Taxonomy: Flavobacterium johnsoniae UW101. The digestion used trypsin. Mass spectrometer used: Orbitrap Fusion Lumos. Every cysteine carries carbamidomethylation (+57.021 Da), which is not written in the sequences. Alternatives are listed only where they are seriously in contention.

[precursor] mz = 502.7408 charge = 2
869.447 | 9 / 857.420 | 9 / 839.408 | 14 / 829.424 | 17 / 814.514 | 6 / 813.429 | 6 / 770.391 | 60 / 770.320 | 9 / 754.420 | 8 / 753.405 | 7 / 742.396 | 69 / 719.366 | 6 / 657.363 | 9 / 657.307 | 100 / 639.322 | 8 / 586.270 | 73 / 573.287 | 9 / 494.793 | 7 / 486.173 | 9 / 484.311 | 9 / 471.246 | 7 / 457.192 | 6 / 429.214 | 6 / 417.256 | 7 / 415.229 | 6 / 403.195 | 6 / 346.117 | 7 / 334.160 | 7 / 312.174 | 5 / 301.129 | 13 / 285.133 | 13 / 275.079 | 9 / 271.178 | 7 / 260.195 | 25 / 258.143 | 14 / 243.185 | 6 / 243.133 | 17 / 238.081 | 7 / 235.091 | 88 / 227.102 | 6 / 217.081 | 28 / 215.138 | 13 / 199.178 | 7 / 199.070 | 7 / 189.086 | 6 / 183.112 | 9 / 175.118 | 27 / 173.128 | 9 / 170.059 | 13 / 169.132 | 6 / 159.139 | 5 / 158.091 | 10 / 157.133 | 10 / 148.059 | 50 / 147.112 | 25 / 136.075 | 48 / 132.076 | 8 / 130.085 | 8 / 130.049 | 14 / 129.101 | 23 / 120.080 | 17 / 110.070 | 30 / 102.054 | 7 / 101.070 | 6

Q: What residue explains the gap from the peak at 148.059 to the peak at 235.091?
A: The peaks are 87.032 apart, matching serine (S) with residue mass 87.032.

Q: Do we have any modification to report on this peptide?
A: No, nothing to report.

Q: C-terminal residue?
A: The residue is glutamate (E).

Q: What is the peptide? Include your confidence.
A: ARGWDALSE (almost certain, 99%)

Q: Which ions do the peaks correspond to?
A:
102.05	immonium E
130.05	y1-H2O
148.06	y1
217.08	y2-H2O
235.09	y2
429.21	b8(2+)
471.25	b4
586.27	b5
657.31	b6
742.40	a7
770.39	b7
829.42	a8
839.41	b8-H2O
857.42	b8

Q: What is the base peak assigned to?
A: The peak at m/z 657.307 comes from b6, that is, the first 6 residues (ARGWDA), charge 1+.

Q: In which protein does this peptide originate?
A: Thiamine-monophosphate kinase (thiL, A5FLT7), residues 340 to 348.